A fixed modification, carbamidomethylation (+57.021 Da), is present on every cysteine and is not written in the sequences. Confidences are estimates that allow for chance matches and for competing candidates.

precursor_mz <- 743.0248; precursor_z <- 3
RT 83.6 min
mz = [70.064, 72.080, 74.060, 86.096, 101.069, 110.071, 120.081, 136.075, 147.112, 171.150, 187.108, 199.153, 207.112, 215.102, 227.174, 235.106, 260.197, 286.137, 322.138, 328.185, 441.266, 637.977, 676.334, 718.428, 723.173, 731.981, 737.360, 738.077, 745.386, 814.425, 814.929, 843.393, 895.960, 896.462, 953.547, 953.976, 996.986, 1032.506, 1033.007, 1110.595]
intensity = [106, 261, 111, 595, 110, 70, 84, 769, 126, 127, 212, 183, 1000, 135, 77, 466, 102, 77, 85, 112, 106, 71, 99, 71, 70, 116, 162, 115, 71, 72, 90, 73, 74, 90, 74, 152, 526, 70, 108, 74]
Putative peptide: YASDYFEQLHEWAVDLIK, 0.90
PTMs: none | Molecular formula: C105H147N23O31 | Calculated mass: 2226.0633 Da | Error: -4.8 ppm | Matched intensity: 81% | Cleavages seen: 8 of 17 | Protein: Glutamine--tRNA ligase (glnS, A0ABR6V5N0) | Residues: 112-129 | Protein's organism: Pseudomonas taiwanensis | Neutral mass: 2226.053 Da
Ions assigned: 72.080 [V immonium]; 74.060 [y1^2+]; 86.096 [L/I immonium]; 101.069 [Q immonium]; 110.071 [H immonium]; 120.081 [F immonium]; 136.075 [Y immonium]; 147.112 [y1]; 187.108 [VD-CO internal]; 207.112 [a2]; 215.102 [VD internal]; 227.174 [LI internal]; 235.106 [b2]; 260.197 [y2]; 286.137 [AVD internal]; 322.138 [b3]; 328.185 [VDL internal]; 441.266 [VDLI internal]; 737.360 [precursor-NH3^3+]; 814.425 [y13^2+]; 814.929 [y13^2+ 13C]; 895.960 [y14^2+]; 896.462 [y14^2+ 13C]; 996.986 [y16^2+]; 1032.506 [y17^2+]; 1033.007 [y17^2+ 13C]; 1110.595 [y9]

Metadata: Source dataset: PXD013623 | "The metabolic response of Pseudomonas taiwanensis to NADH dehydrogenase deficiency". Organism: Pseudomonas taiwanensis. The sample: strain: VLB120; material: cells. Protease used: trypsin. Tandem mass spectra were obtained on 6550 iFunnel Q-TOF LC/MS.